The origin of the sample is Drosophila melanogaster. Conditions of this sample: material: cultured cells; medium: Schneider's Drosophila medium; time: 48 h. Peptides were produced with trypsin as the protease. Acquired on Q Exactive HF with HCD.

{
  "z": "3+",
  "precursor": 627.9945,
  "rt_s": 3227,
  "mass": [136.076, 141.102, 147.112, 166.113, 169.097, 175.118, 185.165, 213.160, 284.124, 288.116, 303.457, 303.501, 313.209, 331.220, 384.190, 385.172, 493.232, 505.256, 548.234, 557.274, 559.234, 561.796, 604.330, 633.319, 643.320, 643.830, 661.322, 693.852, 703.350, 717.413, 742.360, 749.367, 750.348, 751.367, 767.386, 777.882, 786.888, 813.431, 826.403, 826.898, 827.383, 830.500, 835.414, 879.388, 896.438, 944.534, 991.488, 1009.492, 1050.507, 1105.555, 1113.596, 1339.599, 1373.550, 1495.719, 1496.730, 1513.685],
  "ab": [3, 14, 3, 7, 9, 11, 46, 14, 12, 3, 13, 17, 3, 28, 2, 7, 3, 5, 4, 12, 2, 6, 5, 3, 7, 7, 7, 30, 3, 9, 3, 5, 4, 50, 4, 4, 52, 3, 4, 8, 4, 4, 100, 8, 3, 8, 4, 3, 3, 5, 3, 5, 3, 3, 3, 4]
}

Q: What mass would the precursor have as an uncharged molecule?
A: The neutral mass is 1880.962 Da, from (m/z − 1.00728) × 3.

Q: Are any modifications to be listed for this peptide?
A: Modifications to report: none.

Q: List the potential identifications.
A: VIPADTYLIEFSSDRR
Estimated probability: 99%

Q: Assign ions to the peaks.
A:
| m/z | ion |
|---|---|
| 136.076 | Y immonium |
| 141.102 | internal-PA-CO |
| 166.113 | y_2++ |
| 169.097 | internal-PA |
| 175.118 | y_1 |
| 185.165 | a_2 |
| 213.160 | b_2 |
| 284.124 | internal-PAD |
| 313.209 | y_2-H2O |
| 331.220 | y_2 |
| 384.190 | y_6++ |
| 385.172 | internal-PADT |
| 493.232 | internal-DTYL |
| 505.256 | y_8++ |
| 548.234 | internal-PADTY |
| 557.274 | y_14+++ |
| 561.796 | y_9++ |
| 643.320 | y_10++ |
| 661.322 | internal-PADTYL |
| 693.852 | y_11++ |
| 742.360 | y_12-H2O++ |
| 749.367 | y_6-H2O |
| 750.348 | y_6-NH3 |
| 751.367 | y_12++ |
| 767.386 | y_6 |
| 777.882 | y_13-H2O++ |
| 786.888 | y_13++ |
| 826.403 | y_14-H2O++ |
| 826.898 | y_14-NH3++ |
| 835.414 | y_14++ |
| 879.388 | y_7-NH3 |
| 991.488 | y_8-H2O |
| 1009.492 | y_8 |
| 1105.555 | y_9-NH3 |